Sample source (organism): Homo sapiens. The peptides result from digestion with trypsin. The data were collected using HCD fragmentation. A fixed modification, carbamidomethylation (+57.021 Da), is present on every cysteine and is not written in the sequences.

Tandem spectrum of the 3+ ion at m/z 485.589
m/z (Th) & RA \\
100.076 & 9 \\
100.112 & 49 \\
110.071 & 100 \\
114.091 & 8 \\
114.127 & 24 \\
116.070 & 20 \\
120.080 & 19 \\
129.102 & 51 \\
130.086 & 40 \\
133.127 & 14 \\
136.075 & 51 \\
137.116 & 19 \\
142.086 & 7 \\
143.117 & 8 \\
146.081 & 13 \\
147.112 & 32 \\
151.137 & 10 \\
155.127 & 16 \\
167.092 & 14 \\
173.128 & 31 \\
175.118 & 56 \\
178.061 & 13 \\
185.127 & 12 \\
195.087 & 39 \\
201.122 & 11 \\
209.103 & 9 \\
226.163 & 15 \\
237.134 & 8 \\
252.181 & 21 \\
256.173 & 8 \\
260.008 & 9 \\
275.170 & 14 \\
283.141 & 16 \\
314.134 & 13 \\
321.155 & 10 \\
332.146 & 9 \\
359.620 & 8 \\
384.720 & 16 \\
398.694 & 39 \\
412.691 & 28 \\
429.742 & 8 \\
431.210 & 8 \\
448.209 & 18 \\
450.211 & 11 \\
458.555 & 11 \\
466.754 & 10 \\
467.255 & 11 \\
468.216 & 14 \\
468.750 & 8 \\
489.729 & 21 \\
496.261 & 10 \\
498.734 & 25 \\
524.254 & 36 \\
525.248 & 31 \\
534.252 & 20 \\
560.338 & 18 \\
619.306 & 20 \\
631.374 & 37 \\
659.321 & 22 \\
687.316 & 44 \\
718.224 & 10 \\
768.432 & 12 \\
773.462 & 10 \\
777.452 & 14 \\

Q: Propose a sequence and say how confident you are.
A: TREHYHATALGAK [0.99]

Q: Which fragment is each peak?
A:
immonium H 110.071
y1-18 129.102
y1-17 130.086
immonium Y 136.075
y1 147.112
int. AL 185.127
y2-17 201.122
int. HA 209.103
y3 275.170
y8^2+ 384.720
b6^2+ 412.691
b7^2+ 448.209
b8-18^2+ 489.729
a4 496.261
b8^2+ 498.734
b4 524.254
b9-18^2+ 525.248
b9^2+ 534.252
y6 560.338
b11^2+ 619.306
y7 631.374
a5 659.321
b5 687.316
y8 768.432

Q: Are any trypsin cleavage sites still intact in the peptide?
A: 1 found, after R2.

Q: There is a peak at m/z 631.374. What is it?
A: The ion y7 gives the peak at m/z 631.374; it corresponds to the last 7 residues (ATALGAK), charge 1+.